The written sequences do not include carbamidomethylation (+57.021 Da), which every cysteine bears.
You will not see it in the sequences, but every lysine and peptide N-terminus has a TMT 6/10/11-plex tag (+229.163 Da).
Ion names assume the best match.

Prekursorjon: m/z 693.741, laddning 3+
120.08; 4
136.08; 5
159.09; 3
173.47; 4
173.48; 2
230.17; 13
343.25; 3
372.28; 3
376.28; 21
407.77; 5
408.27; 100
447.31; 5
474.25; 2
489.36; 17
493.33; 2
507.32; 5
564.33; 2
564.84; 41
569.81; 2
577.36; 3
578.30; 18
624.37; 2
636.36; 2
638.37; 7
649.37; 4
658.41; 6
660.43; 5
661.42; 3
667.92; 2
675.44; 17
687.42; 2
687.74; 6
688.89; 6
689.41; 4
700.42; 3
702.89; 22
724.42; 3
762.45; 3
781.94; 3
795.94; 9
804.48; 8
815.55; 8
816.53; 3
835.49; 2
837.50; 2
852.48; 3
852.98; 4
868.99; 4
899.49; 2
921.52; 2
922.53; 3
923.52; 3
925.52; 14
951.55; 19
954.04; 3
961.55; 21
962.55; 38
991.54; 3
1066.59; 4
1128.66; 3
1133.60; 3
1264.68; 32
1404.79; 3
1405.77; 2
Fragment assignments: [(376.28, "y1"), (489.36, "y2"), (675.44, "y3"), (804.48, "y4"), (951.55, "y5"), (1066.59, "y6"), (1264.68, "y8"), (868.99, "y10^2"), (343.25, "b1"), (815.55, "b3"), (408.27, "b3^2"), (507.32, "b5^2"), (1128.66, "b6"), (564.84, "b6^2"), (638.37, "b7^2"), (1404.79, "b8"), (702.89, "b8^2"), (795.94, "b9^2"), (852.48, "b10^2"), (658.41, "y3-17"), (687.74, "precursor-18^3"), (120.08, "F immonium"), (159.09, "W immonium"), (230.17, "whole tag"), (852.98, "b10^2 M+1")]
Candidates:
- IKDPTDFEWLK (99%)
Mods: only the fixed ones
Calculated monoisotopic mass: 2078.2021 Da
Intensity explained: 64%
Bonds covered: 8 of 10
Order taken from the database: K2-D3, P4-T5

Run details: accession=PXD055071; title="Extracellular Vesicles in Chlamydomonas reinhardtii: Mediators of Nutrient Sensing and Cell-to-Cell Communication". The sample was obtained from Chlamydomonas reinhardtii. Peptides were produced with trypsin as the protease. The spectra come from Orbitrap Fusion, and fragmentation was by HCD.